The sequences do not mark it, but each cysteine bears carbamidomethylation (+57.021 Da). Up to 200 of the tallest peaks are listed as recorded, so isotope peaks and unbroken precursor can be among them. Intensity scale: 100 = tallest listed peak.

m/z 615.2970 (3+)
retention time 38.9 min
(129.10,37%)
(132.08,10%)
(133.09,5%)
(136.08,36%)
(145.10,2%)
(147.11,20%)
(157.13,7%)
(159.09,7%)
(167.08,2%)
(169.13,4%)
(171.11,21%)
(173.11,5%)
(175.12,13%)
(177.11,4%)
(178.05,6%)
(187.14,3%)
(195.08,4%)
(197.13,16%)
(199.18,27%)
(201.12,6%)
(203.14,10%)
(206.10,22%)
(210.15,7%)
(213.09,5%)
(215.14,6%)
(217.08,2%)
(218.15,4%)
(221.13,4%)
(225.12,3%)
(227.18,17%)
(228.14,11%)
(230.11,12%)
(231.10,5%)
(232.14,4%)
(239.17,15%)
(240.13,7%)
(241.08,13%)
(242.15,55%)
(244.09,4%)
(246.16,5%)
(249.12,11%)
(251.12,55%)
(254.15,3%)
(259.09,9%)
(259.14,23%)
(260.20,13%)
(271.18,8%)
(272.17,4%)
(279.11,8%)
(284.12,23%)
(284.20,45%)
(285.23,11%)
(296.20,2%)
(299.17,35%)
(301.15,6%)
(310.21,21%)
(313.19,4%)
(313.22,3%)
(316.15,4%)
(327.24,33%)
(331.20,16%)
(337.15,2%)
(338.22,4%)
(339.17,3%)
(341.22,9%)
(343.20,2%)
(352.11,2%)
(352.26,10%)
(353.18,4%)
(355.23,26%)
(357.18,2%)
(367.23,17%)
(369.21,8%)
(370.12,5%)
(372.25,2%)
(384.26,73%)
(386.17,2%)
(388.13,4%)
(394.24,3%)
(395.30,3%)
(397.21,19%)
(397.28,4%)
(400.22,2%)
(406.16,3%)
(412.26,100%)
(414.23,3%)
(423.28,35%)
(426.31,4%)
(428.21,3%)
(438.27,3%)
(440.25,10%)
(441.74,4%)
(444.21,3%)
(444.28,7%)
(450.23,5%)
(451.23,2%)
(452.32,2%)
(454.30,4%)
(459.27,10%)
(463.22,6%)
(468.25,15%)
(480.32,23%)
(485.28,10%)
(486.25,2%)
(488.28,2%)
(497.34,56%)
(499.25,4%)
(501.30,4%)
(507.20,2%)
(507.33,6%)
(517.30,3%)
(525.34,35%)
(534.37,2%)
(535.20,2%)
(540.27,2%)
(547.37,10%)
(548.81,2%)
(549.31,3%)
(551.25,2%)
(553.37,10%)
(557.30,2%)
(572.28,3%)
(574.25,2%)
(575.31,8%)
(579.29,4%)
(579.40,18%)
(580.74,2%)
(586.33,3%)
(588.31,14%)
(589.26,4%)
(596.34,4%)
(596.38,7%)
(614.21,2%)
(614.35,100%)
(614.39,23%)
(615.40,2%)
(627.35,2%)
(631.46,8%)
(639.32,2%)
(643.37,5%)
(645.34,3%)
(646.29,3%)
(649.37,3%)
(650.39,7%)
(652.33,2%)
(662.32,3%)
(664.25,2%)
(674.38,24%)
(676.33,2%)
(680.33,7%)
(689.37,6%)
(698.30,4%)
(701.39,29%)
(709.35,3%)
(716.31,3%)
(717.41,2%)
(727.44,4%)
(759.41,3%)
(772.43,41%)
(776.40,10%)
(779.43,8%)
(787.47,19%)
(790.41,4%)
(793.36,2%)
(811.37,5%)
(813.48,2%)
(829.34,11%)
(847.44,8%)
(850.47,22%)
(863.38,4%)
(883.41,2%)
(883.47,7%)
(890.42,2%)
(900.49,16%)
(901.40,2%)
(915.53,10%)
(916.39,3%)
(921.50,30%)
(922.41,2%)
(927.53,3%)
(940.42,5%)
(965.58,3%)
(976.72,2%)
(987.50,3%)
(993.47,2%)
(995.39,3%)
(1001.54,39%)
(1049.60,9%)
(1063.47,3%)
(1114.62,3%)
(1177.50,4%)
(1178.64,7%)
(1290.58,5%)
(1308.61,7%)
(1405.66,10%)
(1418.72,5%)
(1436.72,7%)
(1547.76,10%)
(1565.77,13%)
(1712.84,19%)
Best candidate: MFEEEEKAAENIYIK
Posterior probability: 99%
Modifications: none
Chemical formula: C82H126N18O28S
Monoisotopic mass: 1842.8710 Da
Share of listed intensity explained: 15%
Backbone bonds with an ion: 11 of 14
From protein: Uncharacterized protein (LOC112291882, A9TVT2)
Location: 33-47
Measured neutral mass: 1842.869 Da
Stretches of unproven order: N11-Y13
Fragment matches: 129.10 (y1-H2O) | 136.08 (immonium Y) | 147.11 (y1) | 251.12 (a2) | 260.20 (y2) | 279.11 (b2) | 645.34 (y11-H2O 2+) | 650.39 (y5) | 779.43 (y6) | 850.47 (y7) | 921.50 (y8) | 1049.60 (y9) | 1178.64 (y10) | 1418.72 (y12-H2O) | 1436.72 (y12) | 1547.76 (y13-H2O) | 1565.77 (y13) | 1712.84 (y14)
Likely co-fragmented peptide: ILTQAIENLGR [z=2] - 175.12 (y1) | 227.18 (b2) | 232.14 (y2) | 459.27 (y4) | 588.31 (y5) | 701.39 (y6) | 772.43 (y7) | 900.49 (y8) | 1001.54 (y9) | 1114.62 (y10)

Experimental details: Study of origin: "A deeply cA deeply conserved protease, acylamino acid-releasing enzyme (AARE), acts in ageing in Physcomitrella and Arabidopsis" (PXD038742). Sample conditions: organism: Physcomitrella patens. Cleavage enzyme: trypsin. Acquired on Q Exactive.